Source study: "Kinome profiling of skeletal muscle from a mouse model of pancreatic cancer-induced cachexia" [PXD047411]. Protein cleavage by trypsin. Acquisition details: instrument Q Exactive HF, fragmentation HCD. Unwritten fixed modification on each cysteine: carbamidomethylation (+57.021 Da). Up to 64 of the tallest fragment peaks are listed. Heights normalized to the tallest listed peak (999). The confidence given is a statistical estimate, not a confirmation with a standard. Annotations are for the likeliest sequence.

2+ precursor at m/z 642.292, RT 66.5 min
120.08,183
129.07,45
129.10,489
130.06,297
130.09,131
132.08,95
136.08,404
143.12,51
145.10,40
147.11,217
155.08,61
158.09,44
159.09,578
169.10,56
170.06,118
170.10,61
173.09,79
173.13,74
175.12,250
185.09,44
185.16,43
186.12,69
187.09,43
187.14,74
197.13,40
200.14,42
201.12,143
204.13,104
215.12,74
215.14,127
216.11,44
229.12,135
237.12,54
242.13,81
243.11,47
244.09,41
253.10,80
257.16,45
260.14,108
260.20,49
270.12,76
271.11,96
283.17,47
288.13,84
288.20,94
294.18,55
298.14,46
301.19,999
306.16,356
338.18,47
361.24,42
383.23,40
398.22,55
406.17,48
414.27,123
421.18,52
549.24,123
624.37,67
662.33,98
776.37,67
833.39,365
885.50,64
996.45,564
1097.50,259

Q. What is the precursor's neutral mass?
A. From (m/z − 1.00728) × 2 we get 1282.569 Da.

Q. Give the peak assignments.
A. y1 +R 175.12, y2 +M 306.16, y3 +D 421.18, y4 +Q 549.24, y5 +I 662.33, y6 +N 776.37, y7 +G 833.39, y8 +Y 996.45, y9 +T 1097.50, b2 +WT 288.13, y1-NH3 158.09, b2-H2O 270.12, a2 260.14, Y immonium 136.08, W immonium 159.09

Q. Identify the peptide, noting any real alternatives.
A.
1. WTYGNIQDMR 0.99